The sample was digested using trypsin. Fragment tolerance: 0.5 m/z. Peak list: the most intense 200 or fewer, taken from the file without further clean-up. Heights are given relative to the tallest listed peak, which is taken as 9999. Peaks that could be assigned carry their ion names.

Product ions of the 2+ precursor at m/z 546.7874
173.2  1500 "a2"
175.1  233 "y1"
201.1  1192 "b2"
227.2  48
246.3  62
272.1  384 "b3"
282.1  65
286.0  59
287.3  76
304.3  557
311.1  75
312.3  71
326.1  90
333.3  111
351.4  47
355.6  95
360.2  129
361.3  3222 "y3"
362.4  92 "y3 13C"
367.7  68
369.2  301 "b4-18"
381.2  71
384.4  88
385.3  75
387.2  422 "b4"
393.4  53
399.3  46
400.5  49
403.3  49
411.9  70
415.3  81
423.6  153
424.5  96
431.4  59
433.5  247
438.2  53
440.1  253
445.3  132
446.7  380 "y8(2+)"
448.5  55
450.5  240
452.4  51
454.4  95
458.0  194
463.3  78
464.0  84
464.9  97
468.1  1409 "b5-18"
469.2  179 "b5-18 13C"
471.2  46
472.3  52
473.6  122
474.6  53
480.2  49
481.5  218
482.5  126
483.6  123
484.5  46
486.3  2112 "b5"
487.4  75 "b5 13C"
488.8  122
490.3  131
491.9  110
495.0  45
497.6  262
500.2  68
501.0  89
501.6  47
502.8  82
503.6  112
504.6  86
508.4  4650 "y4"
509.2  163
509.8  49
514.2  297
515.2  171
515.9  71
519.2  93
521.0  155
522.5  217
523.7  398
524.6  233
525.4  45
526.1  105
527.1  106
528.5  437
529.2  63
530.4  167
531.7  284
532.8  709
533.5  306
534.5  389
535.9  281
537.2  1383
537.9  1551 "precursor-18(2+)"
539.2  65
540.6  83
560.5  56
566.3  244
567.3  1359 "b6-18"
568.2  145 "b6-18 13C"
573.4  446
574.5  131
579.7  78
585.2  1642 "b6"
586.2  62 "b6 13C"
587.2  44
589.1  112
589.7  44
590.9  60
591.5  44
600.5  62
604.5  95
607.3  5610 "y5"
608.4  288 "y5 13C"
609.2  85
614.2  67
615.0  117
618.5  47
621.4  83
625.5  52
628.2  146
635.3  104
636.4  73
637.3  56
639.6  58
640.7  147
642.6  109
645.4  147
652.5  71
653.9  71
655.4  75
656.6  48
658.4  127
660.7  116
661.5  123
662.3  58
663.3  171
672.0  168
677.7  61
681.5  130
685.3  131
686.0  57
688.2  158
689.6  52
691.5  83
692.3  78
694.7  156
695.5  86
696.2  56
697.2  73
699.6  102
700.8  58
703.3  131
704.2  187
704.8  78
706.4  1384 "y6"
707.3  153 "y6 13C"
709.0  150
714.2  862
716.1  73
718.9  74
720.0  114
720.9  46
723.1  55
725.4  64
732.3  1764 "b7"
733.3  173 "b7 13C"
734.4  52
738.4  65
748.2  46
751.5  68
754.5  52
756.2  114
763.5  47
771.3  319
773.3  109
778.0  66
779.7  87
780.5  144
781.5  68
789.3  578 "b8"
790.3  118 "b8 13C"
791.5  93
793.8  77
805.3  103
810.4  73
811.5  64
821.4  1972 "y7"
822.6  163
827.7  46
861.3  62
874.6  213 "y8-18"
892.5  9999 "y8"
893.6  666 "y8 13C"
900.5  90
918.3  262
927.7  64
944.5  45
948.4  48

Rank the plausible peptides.
SIADVVFGER - high

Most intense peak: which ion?
Peak m/z 892.5 -> y8: the last 8 residues (ADVVFGER), charge 1+.

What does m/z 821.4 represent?
m/z 821.4: y7, the last 7 residues (DVVFGER), charge 1+.

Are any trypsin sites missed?
No.